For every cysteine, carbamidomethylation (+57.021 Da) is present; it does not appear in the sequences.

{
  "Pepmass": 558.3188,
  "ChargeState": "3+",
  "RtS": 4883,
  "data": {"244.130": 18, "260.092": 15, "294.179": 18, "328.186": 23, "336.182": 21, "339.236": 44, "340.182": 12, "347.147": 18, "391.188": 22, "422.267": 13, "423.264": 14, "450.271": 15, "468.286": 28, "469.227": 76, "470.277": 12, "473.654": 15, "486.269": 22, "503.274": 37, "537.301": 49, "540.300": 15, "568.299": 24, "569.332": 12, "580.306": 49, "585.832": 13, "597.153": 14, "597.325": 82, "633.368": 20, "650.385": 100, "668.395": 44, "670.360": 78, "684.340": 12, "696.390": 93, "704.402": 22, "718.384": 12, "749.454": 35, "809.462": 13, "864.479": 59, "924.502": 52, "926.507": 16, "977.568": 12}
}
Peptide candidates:
1) KPLEEVLDVLDKFK (prob. 99%)
Formula: C78H129N17O23 | Precursor mass error: -6.1 ppm | Explained intensity: 64% | Cleavages seen: 9 of 13 | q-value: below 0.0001 | From protein: C3/C5 convertase (LOC115204449, A0A673WEB9) | Precursor neutral mass: 1671.935 Da
Ion assignments:
650.385 → y5
696.390 → b6
597.325 → b5
469.227 → internal-PLEE
864.479 → y7
924.502 → b8
537.301 → y4
339.236 → b3
668.395 → a6
749.454 → y6
468.286 → b4
568.299 → internal-PLEEV
328.186 → internal-VLD
633.368 → y5-NH3
294.179 → y2
244.130 → internal-DK
450.271 → b4-H2O
977.568 → y8
340.182 → b6-NH3^2

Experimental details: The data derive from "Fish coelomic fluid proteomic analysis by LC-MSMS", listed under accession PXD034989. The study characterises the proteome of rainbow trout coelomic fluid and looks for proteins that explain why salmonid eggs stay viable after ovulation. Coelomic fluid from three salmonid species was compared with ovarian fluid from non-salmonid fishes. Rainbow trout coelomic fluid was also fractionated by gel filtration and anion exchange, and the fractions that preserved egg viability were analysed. Proteins were cut into peptides with trypsin. MS used: timsTOF Pro.